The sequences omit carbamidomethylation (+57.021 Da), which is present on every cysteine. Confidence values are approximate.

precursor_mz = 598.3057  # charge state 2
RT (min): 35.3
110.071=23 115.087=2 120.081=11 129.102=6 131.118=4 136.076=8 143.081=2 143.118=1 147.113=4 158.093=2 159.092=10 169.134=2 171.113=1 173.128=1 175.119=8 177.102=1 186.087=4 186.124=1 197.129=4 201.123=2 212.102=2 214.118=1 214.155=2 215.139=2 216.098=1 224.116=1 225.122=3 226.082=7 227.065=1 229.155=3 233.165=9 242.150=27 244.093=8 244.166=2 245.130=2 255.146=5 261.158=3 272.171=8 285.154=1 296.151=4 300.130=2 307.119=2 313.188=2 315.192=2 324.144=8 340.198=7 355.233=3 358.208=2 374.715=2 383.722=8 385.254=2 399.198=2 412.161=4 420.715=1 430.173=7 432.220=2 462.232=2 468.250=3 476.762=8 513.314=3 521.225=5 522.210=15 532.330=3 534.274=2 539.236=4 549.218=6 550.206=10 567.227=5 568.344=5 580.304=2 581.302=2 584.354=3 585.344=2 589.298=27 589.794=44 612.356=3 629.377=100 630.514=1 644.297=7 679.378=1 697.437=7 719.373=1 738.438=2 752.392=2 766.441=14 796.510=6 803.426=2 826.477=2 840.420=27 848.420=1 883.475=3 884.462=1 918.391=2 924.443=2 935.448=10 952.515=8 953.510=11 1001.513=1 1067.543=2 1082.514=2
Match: QDWHPFLPR
Estimated confidence: 0.99
Lower-ranked matches: -
PTMs: none
Chemical formula: C57H78N16O13
Theoretical neutral mass: 1194.5934 Da
Intensity explained: 60%
Bond coverage: 8 of 8
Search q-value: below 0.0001
Stretches of unproven order: none
What each peak is:
175.12: y1
272.17: y2
385.25: y3
532.33: y4
629.38: y5
315.19: y5++
766.44: y6
383.72: y6++
952.52: y7
476.76: y7++
1067.54: y8
534.27: y8++
244.09: b2
430.17: b3
567.23: b4
924.44: b7
158.09: y1-NH3
255.15: y2-NH3
612.36: y5-NH3
468.25: y7-NH3++
226.08: b2-H2O
227.07: b2-NH3
412.16: b3-H2O
549.22: b4-H2O
550.21: b4-NH3
216.10: a2
539.24: a4
589.30: parent-H2O++
589.79: parent-NH3++
233.17: internal FL-CO
245.13: internal PF
261.16: internal FL
296.15: internal WH-CO
324.14: internal WH
110.07: immonium H
120.08: immonium F
159.09: immonium W

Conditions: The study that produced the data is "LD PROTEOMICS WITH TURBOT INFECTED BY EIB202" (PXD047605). The sample comes from Scophthalmus maximus. Recorded for this sample: material: liver lipid droplets; time: 48 hours post-injection; treatment: PBS injection (control). Digestion enzyme: trypsin. MS instrument: Q Exactive HF | fragmentation: HCD.